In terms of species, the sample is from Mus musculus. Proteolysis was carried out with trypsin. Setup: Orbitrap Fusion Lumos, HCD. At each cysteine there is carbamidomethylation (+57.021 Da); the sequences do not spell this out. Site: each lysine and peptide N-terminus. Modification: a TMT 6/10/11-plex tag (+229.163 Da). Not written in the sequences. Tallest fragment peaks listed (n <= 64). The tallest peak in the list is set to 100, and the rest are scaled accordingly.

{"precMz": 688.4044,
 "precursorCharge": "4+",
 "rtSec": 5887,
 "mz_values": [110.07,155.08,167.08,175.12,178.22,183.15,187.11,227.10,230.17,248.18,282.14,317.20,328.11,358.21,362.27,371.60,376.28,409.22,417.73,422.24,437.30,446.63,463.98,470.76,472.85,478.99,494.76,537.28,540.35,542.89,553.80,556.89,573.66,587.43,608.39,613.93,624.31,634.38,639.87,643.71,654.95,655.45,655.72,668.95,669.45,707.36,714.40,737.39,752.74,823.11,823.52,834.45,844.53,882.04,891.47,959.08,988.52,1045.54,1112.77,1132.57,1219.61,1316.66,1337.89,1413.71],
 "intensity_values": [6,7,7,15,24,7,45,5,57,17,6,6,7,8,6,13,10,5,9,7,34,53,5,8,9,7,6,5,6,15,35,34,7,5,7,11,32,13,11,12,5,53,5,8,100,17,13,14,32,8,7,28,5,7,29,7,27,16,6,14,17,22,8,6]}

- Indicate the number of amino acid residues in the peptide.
  Peptide length = 20 residues.

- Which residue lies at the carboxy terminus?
  Arginine, written R.

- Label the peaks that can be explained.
  669.45 -> b6++, 230.17 -> tag ion, 446.63 -> b6+++, 556.89 -> b4++, 624.31 -> y5, 891.47 -> y8, 834.45 -> y7, 988.52 -> y9, 1316.66 -> y13, 707.36 -> y14++, 1219.61 -> y12, 1045.54 -> y10, 175.12 -> y1, 737.39 -> y6, 1132.57 -> y11, 371.60 -> b4+++, 472.85 -> b2++, 417.73 -> y7++, 1337.89 -> b6, 882.04 -> b11++, 959.08 -> b13++, 155.08 -> int. GP, 478.99 -> b7+++, 494.76 -> y9++, 1413.71 -> y14, 1112.77 -> b4, 540.35 -> b9+++, 282.14 -> int. PPS, 844.53 -> b10-H2O++, 409.22 -> y3, 587.43 -> b1, 537.28 -> y4

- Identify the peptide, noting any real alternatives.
  KKPAPQPPSSGPGPLSQAYR
Probability correct: 0.99
Could also be: nothing close

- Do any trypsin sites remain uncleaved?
  Cleavage was missed after K1, for a total of 1.

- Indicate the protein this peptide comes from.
  MICAL-like protein 1 (Micall1, Q8BGT6), residues 377 to 396.

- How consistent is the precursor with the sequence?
  Calculated m/z 688.4035 implies an error of +1.4 ppm.

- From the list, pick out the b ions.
  b1, b2, b4, b6, b7, b9, b11 and b13.